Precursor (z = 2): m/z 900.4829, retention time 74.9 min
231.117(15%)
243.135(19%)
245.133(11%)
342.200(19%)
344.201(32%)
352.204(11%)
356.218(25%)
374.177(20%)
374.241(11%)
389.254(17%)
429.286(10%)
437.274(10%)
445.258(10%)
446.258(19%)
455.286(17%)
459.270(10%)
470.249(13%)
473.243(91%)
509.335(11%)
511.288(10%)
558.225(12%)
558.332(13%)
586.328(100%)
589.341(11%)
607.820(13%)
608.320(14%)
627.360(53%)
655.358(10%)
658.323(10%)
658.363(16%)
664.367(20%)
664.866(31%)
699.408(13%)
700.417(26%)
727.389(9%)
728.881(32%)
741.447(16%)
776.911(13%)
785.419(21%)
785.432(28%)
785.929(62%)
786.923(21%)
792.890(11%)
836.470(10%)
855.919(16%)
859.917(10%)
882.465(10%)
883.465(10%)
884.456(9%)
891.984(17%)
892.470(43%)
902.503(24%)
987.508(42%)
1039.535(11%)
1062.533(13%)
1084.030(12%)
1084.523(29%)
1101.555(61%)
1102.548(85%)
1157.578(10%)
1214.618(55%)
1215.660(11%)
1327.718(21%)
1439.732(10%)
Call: MVLEIINSC[Carbamidomethyl]LTHTLR
How sure: 0.99
Theoretical neutral mass: 1798.9434 Da; Bonds covered: 8 of 14; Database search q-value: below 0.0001; Residues the ladder does not order: M1-V2, S8-L10, T11-H12, T13-R15
Marked peaks: 389.254 [y3] | 627.360 [y5] | 987.508 [y8] | 1101.555 [y9] | 1214.618 [y10] | 607.820 [y10^2+] | 1327.718 [y11] | 664.367 [y11^2+] | 728.881 [y12^2+] | 785.419 [y13^2+] | 231.117 [b2] | 344.201 [b3] | 473.243 [b4] | 586.328 [b5] | 699.408 [b6] | 1084.523 [y9-17] | 655.358 [y11-18^2+] | 1439.732 [y12-17] | 776.911 [y13-17^2+] | 882.465 [b8-18] | 883.465 [b8-17] | 558.332 [a5] | 243.135 [internal LE] | 342.200 [internal VLE] | 356.218 [internal LEI] | 455.286 [internal VLEI] | 608.320 [y10^2+ iso1] | 664.866 [y11^2+ iso1]

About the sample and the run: Taxonomy: Adineta vaga. Sample conditions: material: whole animal soluble protein extract. Enzyme used for proteolysis: trypsin. Note that the instrument was timsTOF Pro.